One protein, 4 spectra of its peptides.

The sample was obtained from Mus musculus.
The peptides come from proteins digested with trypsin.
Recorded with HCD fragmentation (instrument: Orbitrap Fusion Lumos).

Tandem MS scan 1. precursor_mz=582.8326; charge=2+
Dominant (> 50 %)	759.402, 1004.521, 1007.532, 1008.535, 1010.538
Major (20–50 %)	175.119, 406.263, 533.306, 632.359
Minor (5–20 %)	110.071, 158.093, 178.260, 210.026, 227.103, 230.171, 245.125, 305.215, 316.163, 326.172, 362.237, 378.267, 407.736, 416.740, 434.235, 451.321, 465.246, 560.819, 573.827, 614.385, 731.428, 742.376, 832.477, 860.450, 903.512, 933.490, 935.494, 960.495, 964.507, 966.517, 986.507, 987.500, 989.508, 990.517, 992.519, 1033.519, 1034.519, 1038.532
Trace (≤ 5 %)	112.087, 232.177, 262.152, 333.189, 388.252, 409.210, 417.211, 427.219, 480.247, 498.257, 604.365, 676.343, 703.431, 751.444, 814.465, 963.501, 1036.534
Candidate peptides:
* (+304.21)-TPEVTASR, probability 0.99
Peak identities:
- 759.402: y_7
- 406.263: b_1
- 632.359: b_3
- 533.306: y_5
- 175.119: y_1
- 573.827: precursor-H2O++
- 731.428: b_4
- 245.125: y_2-NH3
- 326.172: int. PEV
- 305.215: cleaved tag
- 742.376: y_7-NH3
- 832.477: b_5
- 378.267: a_1
- 903.512: b_6
- 158.093: y_1-NH3
- 316.163: y_3-NH3
- 434.235: y_4
- 814.465: b_5-H2O
- 333.189: y_3
- 417.211: y_4-NH3
- 427.219: int. PEVT
- 498.257: int. PEVTA
- 703.431: a_4
- 262.152: y_2
- 604.365: a_3
- 112.087: imm R-NH3

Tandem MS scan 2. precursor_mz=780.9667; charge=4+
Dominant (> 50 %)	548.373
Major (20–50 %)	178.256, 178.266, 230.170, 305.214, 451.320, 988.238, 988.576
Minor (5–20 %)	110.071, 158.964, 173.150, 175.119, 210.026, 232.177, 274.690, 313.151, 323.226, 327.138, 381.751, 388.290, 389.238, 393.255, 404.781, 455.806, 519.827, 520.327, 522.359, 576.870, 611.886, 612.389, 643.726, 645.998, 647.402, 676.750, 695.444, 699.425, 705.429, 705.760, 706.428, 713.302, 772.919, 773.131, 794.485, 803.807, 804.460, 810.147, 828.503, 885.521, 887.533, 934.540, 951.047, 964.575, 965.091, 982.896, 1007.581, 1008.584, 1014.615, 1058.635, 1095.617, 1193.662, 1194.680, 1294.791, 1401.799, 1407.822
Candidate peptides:
* (+304.21)-K(+304.21)ATEIAASK(+304.21)DVSPSQFPK(+304.21), probability 0.99
Peak identities:
- 548.373: y_2
- 451.320: y_1
- 305.214: cleaved tag
- 695.444: y_3
- 1008.584: y_6 isotope
- 1007.581: y_6
- 274.690: y_2++
- 612.389: b_6++ isotope
- 611.886: b_6++
- 964.575: b_10++
- 519.827: b_4++
- 1193.662: y_8
- 647.402: b_7++
- 404.781: b_2++
- 705.429: b_12+++
- 313.151: int. PSQ

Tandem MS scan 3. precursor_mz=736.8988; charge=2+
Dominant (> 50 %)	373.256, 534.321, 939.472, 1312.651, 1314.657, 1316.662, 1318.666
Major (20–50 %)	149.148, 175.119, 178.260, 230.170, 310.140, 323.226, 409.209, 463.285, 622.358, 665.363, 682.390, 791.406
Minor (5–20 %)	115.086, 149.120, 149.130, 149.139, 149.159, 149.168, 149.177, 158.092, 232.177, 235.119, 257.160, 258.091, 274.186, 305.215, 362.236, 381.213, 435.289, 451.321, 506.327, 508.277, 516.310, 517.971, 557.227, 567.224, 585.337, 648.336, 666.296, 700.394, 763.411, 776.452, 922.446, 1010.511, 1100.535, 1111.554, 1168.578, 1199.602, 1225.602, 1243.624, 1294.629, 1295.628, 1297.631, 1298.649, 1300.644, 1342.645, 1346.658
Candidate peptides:
* (+304.21)-GTAPC(+57.02)PPDVVR, probability 0.99
Peak identities:
- 373.256: y_3
- 534.321: b_3
- 939.472: y_8
- 175.119: y_1
- 665.363: y_6-NH3
- 791.406: b_5
- 682.390: y_6
- 310.140: int. PPD
- 463.285: b_2
- 409.209: int. PPDV
- 1010.511: y_9
- 305.215: cleaved tag
- 763.411: a_5
- 362.236: b_1
- 508.277: int. PPDVV
- 922.446: y_8-NH3
- 567.224: int. PC(+57.02)PPD
- 506.327: a_3
- 1100.535: b_8
- 1111.554: y_10
- 274.186: y_2
- 158.092: y_1-NH3
- 666.296: int. PC(+57.02)PPDV
- 435.289: a_2
- 585.337: y_5
- 1199.602: b_9
- 516.310: b_3-H2O
- 257.160: y_2-NH3

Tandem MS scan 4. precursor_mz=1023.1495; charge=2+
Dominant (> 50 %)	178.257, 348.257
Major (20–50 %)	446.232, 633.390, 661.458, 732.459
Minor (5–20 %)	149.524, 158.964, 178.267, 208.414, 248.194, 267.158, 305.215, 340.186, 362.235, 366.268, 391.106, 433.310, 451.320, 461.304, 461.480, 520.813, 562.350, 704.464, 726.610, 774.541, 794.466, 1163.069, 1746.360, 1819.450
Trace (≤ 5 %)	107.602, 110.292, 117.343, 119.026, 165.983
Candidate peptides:
* (+304.21)-GVTAVPLEISLPLK(+304.21), probability 0.99
Peak identities:
- 661.458: y_3
- 732.459: b_5
- 633.390: b_4
- 451.320: y_1
- 562.350: b_3
- 704.464: a_5
- 774.541: y_4
- 305.215: cleaved tag
- 461.304: b_2
- 362.235: b_1
- 433.310: a_2
- 340.186: int. PLE

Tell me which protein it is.
Nascent polypeptide-associated complex subunit alpha, muscle-specific form (Naca, P70670).